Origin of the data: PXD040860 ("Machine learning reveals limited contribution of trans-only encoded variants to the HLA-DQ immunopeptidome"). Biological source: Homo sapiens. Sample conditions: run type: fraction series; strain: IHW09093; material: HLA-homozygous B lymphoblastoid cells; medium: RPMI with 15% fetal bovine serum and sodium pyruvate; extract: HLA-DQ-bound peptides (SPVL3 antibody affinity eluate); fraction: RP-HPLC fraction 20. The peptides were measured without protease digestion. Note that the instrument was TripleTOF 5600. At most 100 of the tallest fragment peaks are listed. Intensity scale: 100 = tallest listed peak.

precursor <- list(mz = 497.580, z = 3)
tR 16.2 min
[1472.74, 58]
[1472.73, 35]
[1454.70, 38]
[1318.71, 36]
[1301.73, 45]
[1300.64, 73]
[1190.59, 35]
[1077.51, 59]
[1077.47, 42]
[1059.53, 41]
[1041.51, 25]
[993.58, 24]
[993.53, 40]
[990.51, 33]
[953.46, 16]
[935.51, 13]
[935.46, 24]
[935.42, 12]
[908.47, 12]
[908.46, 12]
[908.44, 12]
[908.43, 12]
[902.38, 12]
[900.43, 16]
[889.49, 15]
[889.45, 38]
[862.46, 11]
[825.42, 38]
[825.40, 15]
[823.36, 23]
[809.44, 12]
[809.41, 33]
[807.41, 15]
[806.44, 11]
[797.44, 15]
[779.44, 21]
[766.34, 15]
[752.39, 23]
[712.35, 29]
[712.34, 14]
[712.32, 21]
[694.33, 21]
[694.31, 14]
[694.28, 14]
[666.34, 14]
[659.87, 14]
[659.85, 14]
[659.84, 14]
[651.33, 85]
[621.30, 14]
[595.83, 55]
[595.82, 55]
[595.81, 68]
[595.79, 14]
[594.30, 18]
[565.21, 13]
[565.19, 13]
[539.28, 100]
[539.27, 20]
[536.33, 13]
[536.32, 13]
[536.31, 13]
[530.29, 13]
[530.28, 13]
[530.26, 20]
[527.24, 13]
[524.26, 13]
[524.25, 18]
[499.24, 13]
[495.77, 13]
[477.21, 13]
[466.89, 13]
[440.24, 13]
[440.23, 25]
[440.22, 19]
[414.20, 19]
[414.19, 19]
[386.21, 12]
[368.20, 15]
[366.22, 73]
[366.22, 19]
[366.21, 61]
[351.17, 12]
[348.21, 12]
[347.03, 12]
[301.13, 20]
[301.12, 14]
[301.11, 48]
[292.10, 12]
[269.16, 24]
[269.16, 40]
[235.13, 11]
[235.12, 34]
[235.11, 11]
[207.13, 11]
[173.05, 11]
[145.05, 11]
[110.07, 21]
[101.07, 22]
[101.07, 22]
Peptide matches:
- GDQLSTHTDGIPHL (near certain, 99%)
Molecular formula: C63H99N19O23
Intensity explained: 32%
Protein's organism: Homo sapiens
What each peak is: 269.16: y2 +HL, 366.21: y3 +P, 536.32: y5 +GI, 651.33: y6 +D, 752.39: y7 +T, 889.45: y8 +H, 990.51: y9 +T, 495.77: y9^2, 1077.51: y10 +S, 539.27: y10^2, 1190.59: y11 +L, 595.81: y11^2, 1318.71: y12 +Q, 659.84: y12^2, 440.23: y12^3, 173.05: b2 +GD, 301.12: b3 +Q, 414.20: b4 +L, 1059.53: y10-H2O, 530.26: y10-H2O^2, 1300.64: y12-H2O, 823.36: b8-NH3, 101.07: immonium Q